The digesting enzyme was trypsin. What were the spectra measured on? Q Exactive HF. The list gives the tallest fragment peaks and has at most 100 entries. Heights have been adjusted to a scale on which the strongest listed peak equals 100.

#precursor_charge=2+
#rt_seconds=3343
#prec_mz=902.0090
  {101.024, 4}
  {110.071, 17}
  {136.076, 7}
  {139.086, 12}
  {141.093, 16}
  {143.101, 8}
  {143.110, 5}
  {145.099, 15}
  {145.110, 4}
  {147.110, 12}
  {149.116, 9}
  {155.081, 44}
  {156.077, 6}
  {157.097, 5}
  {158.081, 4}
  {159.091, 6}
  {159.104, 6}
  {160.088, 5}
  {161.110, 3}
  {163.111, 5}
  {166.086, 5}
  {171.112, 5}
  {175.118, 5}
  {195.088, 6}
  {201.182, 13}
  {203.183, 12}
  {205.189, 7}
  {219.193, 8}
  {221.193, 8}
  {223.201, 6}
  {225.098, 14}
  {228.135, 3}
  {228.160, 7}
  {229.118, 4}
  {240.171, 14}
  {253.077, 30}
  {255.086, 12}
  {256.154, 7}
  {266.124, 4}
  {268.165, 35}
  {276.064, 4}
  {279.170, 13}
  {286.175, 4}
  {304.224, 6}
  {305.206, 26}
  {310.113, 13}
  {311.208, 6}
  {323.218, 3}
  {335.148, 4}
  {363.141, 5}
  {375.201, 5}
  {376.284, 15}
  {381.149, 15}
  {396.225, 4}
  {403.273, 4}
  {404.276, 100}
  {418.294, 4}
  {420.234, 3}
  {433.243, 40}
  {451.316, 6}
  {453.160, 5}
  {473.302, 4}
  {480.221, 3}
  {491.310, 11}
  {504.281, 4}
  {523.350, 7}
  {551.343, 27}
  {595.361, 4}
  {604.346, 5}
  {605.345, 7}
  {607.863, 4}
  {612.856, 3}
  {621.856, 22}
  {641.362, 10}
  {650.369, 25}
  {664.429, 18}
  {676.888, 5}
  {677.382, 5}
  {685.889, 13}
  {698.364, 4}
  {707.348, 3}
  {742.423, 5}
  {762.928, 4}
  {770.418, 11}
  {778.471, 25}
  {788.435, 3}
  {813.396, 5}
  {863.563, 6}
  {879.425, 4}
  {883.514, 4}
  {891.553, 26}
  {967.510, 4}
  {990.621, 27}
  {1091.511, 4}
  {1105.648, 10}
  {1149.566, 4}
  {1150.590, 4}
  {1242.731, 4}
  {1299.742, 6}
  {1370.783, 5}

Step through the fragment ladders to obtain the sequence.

Precursor m/z 902.0090 at 2+ works out to 1802.003 Da neutral mass.

y ions read from the C-terminal end; the starting point is water plus a proton (19.018):
y1 166.086: +147.068 = F
y2 279.170: +113.084 = L/I
y4 433.243: +154.073 = a gap, perhaps G + P
y5 504.281: +71.038 = A
y7 698.364: +194.083 = a gap, perhaps G + H
y8 813.396: +115.032 = D
From the end of the y ladder to the whole peptide (MH+): 989.61 = an unread stretch

The b series goes from the N-terminus, and its starting value is a proton (1.007):
b1 404.276: +403.269 = V with the terminal +304.21
b2 551.343: +147.067 = F
b3 664.429: +113.086 = L/I
b4 778.471: +114.042 = N
b5 891.553: +113.082 = L/I
b6 990.621: +99.068 = V
b7 1105.648: +115.027 = D
b9 1299.742: +194.094 = a gap, perhaps G + H, or P + P
b10 1370.783: +71.041 = A

From these steps alone: [iTRAQ8plex]-VFLNLVD<194.094>A<154.073>LF. L is written for L/I.

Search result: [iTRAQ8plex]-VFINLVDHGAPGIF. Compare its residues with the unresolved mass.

194.094 Da is HG, whose residues add up to 194.080.
154.073 Da is PG, whose residues add up to 154.074.
The peptide's calculated mass is 1802.003 Da.

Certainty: 0.99
Identified fragments:
110.071,immonium H
155.081,internal PG
166.086,y1
171.112,internal GI
195.088,internal HG
228.135,internal IN
266.124,internal HGA
268.165,internal PGI
279.170,y2
310.113,internal DHG
375.201,internal FIN
376.284,a1
381.149,internal DHGA
404.276,b1
433.243,y4
504.281,y5
523.350,a2
551.343,b2
612.856,b8-H2O 2+
621.856,b8 2+
641.362,b9-H2O 2+
650.369,b9 2+
664.429,b3
676.888,b10-H2O 2+
677.382,b10-NH3 2+
685.889,b10 2+
698.364,y7
762.928,b12 2+
778.471,b4
813.396,y8
863.563,a5
891.553,b5
990.621,b6
1105.648,b7
1242.731,b8
1299.742,b9
1370.783,b10